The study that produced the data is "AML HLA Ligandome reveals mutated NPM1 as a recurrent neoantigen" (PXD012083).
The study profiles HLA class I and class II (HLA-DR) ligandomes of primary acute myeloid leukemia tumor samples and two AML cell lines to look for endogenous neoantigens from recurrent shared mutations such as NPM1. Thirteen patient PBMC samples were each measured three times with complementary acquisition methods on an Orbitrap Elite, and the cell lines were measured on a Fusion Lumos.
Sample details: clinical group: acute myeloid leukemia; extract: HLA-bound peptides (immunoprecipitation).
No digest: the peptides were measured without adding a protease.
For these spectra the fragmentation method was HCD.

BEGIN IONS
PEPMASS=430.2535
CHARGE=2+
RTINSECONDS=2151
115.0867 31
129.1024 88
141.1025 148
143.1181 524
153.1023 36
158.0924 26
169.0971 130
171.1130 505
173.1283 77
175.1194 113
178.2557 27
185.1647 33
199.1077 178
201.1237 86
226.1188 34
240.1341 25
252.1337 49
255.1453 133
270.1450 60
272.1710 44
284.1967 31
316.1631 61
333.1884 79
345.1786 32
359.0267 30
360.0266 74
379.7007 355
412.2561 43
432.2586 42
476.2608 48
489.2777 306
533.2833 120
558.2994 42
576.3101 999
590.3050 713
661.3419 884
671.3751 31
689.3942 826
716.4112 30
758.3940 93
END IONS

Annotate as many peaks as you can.
175.1194: y1 | 333.1884: y3 | 432.2586: y4 | 489.2777: y5 | 576.3101: y6 | 689.3942: y7 | 171.1130: b2 | 284.1967: b3 | 158.0924: y1-NH3 | 316.1631: y3-NH3 | 558.2994: y6-H2O | 153.1023: b2-H2O | 143.1181: a2 | 173.1283: int. IS-CO | 201.1237: int. IS

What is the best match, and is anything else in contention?
AVISGVGTR
Confidence: 99%
Probably mixed in: TPAGGGFPR [z=2] - 199.1077: b2 | 270.1450: b3 | 272.1710: y2 | 476.2608: y4 | 533.2833: y5 | 590.3050: y6 | 661.3419: y7 | 758.3940: y8